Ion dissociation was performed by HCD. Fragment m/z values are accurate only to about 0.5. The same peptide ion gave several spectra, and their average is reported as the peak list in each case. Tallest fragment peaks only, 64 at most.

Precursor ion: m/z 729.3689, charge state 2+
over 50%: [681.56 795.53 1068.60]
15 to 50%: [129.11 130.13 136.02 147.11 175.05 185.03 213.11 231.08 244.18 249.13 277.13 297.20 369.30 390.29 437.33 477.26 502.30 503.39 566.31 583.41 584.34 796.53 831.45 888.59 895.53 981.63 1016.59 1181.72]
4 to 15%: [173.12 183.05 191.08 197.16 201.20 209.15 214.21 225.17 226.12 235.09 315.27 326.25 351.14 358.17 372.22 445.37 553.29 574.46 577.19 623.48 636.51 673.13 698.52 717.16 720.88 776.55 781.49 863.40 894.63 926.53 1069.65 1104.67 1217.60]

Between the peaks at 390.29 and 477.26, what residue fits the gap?
Subtraction gives 86.97, which matches the residue mass of serine (S) (87.03).

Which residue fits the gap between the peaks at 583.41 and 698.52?
Gap: 115.11 | Match: aspartate (D) | Residue mass: 115.03

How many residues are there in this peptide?
Length: 13 residues.

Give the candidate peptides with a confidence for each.
M(ox)ELSSVPDTIPPR - almost certain

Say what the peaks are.
175.05 [y1 +R], 369.30 [y3 +PP], 583.41 [y5 +TI], 698.52 [y6 +D], 795.53 [y7 +P], 894.63 [y8 +V], 981.63 [y9 +S], 1068.60 [y10 +S], 1181.72 [y11 +L], 277.13 [b2 +M(ox)E], 390.29 [b3 +L], 477.26 [b4 +S], 372.22 [b3-H2O], 249.13 [a2], 796.53 [y7 13C], 1069.65 [y10 13C]

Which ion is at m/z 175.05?
At m/z 175.05: y1, corresponding to the last residue (R), charge 1+.